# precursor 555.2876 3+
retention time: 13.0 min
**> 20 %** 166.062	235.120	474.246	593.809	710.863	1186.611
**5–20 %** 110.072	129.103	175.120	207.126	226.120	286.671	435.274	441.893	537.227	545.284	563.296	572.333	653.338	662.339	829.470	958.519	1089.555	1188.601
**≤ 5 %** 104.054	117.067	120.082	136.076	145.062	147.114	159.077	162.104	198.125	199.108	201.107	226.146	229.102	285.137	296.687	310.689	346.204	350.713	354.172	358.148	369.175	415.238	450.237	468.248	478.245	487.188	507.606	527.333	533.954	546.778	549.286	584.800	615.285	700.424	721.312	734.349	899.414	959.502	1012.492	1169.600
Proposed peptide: GSVPHPMEEKHFIR 99%
Mods: none | Cleavages seen: 11 of 13 | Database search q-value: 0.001 | Protein: Desulfoferrodoxin (DEACI_0924, A0A8S0WEM5) | Protein positions: 65-78 | Organism: Acididesulfobacillus acetoxydans | Observed mass: 1662.841 Da | Specificity: one end was not made by the enzyme | Residues whose order the peaks leave open: G1-S2, F12-I13
Marked peaks:
m/z 104.05: M immonium
m/z 110.07: H immonium
m/z 117.07: a2
m/z 120.08: F immonium
m/z 145.06: b2
m/z 175.12: y1
m/z 201.11: int(PM-CO)
m/z 207.13: int(PH-CO)
m/z 226.12: b3-H2O
m/z 229.10: int(PM)
m/z 235.12: int(PH)
m/z 285.14: int(HF)
m/z 286.67: y4++
m/z 350.71: y5++
m/z 358.15: int(PME)
m/z 415.24: y6++
m/z 435.27: y3
m/z 474.25: y11+++
m/z 478.25: b5
m/z 487.19: int(PMEE)
m/z 545.28: y8++
m/z 549.29: precursor-H2O+++
m/z 572.33: y4
m/z 584.80: y9-H2O++
m/z 593.81: y9++
m/z 615.29: b11++
m/z 653.34: y10-H2O++
m/z 662.34: y10++
m/z 700.42: y5
m/z 710.86: y11++
m/z 829.47: y6
m/z 958.52: y7
m/z 1089.56: y8
m/z 1169.60: y9-NH3
m/z 1186.61: y9

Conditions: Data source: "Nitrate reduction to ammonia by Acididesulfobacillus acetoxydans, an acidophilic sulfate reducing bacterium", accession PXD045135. The analysed material came from Acididesulfobacillus acetoxydans. The protease here was trypsin. Fragmentation was carried out by HCD, with Orbitrap Exploris 480 as the instrument.